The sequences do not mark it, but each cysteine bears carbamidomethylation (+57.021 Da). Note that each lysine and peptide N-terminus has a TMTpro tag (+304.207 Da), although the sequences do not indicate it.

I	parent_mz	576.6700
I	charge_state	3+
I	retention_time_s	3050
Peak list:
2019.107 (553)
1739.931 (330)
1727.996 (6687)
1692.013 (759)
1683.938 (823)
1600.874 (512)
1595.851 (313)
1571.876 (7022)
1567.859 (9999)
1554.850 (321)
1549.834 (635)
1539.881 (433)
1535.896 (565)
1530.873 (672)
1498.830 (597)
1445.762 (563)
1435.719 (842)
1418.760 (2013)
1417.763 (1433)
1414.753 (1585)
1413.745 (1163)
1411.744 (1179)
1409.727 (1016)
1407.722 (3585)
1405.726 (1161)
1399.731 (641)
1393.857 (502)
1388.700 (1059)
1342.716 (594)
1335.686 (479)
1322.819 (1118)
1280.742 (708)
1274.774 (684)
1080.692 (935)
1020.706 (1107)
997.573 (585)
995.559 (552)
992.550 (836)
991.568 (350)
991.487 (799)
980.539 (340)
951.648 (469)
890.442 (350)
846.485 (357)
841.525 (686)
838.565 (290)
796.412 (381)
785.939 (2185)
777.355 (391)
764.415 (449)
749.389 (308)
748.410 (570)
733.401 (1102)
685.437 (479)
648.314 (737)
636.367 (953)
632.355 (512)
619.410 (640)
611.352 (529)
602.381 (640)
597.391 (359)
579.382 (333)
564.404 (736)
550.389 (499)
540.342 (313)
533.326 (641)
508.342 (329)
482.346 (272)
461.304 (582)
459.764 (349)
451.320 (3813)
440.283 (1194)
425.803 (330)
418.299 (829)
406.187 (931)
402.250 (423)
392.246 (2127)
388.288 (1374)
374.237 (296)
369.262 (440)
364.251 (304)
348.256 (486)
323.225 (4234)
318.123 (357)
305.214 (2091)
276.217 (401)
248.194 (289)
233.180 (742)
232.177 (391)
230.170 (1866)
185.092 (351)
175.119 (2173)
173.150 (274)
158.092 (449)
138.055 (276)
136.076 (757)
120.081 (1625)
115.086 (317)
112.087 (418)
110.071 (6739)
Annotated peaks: 175.119 y1 +R | 406.187 y3 +AC | 648.314 y5 +IE | 777.355 y6 +E | 890.442 y7 +L | 991.487 y8 +T | 369.262 b1^2 +K | 838.565 b2 +T | 951.648 b3 +L | 1080.692 b4 +E | 597.391 b5^2 +I | 1322.819 b6 +E | 1393.857 b7 +A | 158.092 y1-NH3 | 318.123 y2-NH3 | 1727.996 parent | 112.087 imm R-NH3 | 305.214 whole tag
Proposed sequence: KTLEIEACR, probability 0.90
Molecular formula: C62[13C]14H132N16[15N]4O22S
Calculated monoisotopic mass: 1726.9897 Da
Precursor error: -0.9 ppm
Intensity explained: 18%
Bonds covered: 8 of 8
Neutral mass: 1726.988 Da
Residues the ladder does not order: none

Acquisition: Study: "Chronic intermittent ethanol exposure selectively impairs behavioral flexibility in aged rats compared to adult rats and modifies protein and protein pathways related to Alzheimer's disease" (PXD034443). Species: Rattus norvegicus. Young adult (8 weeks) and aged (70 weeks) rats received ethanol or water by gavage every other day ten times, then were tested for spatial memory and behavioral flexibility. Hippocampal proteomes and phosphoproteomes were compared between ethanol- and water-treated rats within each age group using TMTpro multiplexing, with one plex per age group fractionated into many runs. Recorded for this sample: material: hippocampus; time: young adult (8 weeks old at start); tmt mix: ethanol gavage and water gavage rats; fraction: 6. For digestion, trypsin was used. Spectra from Q Exactive HF.